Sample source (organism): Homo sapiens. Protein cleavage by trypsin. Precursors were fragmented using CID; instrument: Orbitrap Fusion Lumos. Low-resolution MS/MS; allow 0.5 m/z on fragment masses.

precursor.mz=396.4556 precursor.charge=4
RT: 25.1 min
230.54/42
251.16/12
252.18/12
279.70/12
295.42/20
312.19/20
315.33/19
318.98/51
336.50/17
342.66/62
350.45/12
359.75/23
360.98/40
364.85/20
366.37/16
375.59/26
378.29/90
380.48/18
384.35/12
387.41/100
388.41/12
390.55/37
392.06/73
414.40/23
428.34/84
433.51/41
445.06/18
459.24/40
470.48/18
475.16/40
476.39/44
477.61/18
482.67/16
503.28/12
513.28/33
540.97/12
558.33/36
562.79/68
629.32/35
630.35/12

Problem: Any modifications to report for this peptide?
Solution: No, none to report.

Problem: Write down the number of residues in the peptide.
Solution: Number of residues: 13.

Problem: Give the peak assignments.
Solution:
312.19 → y2 +HR
459.24 → y3 +F
558.33 → y4 +V
629.32 → y5 +A
315.33 → y5^2+
364.85 → y6^2+ +V
433.51 → y7^2+ +H
540.97 → y9^2+ +SQ
360.98 → y9^3+
445.06 → y11^3+ +HD
251.16 → b2 +HL
503.28 → b4 +HD
252.18 → b4^2+
359.75 → b6^2+ +SQ
428.34 → b7^2+ +H
318.98 → b8^3+ +V
513.28 → b9^2+ +A
342.66 → b9^3+
562.79 → b10^2+ +V
392.06 → prec-H2O^4+
630.35 → y5 isotope

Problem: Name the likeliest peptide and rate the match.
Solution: HLHDSQHVAVFHR (0.99)

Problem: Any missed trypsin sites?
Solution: It has none.

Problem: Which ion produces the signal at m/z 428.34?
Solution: The signal at m/z 428.34 is annotated b7^2+: the first 7 residues (HLHDSQH), charge 2+.

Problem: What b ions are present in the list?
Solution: b2, b4, b6, b7, b8, b9 and b10.